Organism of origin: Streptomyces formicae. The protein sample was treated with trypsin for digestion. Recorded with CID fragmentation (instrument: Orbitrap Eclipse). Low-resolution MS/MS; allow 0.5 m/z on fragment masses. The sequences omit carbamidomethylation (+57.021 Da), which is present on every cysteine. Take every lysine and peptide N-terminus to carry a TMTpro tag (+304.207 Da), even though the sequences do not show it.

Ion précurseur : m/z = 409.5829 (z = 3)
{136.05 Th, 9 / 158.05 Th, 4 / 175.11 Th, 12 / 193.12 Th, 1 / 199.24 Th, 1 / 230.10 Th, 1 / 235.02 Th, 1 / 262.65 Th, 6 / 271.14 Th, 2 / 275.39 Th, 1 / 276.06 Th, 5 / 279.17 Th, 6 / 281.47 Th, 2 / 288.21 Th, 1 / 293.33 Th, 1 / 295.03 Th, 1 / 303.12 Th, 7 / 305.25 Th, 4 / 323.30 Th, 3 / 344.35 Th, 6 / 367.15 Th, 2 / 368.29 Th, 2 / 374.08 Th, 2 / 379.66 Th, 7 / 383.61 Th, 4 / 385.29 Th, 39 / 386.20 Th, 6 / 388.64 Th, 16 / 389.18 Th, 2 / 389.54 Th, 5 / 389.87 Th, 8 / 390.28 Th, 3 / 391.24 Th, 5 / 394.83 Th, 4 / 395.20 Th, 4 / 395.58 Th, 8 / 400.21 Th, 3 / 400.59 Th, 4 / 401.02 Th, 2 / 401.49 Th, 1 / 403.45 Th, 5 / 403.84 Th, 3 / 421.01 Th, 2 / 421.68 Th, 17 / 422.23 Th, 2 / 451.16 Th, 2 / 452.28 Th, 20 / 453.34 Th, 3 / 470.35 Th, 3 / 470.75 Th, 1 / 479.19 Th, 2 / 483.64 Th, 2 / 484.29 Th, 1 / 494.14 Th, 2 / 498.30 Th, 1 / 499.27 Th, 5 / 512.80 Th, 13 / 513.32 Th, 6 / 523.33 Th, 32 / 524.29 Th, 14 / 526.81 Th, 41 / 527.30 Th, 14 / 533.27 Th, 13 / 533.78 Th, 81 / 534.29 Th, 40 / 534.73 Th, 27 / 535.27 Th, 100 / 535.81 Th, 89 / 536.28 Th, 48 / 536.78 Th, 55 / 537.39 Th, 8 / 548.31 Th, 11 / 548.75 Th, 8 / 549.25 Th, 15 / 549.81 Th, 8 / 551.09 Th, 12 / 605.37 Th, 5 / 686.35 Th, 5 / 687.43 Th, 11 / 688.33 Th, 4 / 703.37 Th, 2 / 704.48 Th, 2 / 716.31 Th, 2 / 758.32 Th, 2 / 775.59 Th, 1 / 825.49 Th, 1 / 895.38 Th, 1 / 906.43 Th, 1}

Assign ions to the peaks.
m/z 175.11: y1+
m/z 385.29: y3+
m/z 388.64: y6++
m/z 452.28: b1+
m/z 523.33: b2+
m/z 686.35: b3+
m/z 421.68: b4++
m/z 470.35: b5++
m/z 526.81: b6++
m/z 158.05: y1-NH3+
m/z 687.43: y5-NH3+
m/z 136.05: imm Y
m/z 386.20: y3+ M+1
m/z 453.34: b1+ M+1
m/z 524.29: b2+ M+1
m/z 688.33: y5-NH3+ M+1

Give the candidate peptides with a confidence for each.
FAYRPLR
Conf.: 0.99
Other contenders: none close

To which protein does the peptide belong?
Branched-chain amino acid ABC transporter permease (J4032_25920, A0ABY3WP87), residues 88 to 94; the same sequence is also encoded elsewhere (other genes: 1).

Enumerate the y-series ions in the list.
y1, y3 and y6.

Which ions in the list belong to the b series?
b1, b2, b3, b4, b5 and b6.

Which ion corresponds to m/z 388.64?
What appears at m/z 388.64 is y6++, namely the last 6 residues (AYRPLR), charge 2+.